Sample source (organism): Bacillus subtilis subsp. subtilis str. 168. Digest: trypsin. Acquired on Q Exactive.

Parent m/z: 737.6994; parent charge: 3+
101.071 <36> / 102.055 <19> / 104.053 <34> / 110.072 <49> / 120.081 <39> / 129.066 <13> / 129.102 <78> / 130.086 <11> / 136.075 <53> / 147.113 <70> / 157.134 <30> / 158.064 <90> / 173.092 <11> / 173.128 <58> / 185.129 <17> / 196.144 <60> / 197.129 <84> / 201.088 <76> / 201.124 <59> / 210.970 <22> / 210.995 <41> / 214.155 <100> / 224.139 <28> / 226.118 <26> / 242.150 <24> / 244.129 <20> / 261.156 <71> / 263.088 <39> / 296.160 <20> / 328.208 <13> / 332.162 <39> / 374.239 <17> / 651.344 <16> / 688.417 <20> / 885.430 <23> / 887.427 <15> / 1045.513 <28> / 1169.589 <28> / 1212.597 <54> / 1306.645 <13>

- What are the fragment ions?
  101.071	a1
102.055	imm(E)
110.072	imm(H)
120.081	imm(F)
129.102	y1-H2O
130.086	y1-NH3
136.075	imm(Y)
147.113	y1
157.134	int LA-CO
173.092	int TA
185.129	int LA
201.088	int AE
214.155	a2
224.139	b2-H2O
242.150	b2
244.129	y2-NH3
261.156	y2
296.160	b3-NH3
374.239	y3
651.344	y5
885.430	y7
887.427	b8-H2O
1169.589	y10
1212.597	b11
1306.645	y11

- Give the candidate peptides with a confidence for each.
  QLAETAQYHGINSFYNLNK [0.99]

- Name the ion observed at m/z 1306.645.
  The peak at m/z 1306.645 is y11: the last 11 residues (HGINSFYNLNK), charge 1+.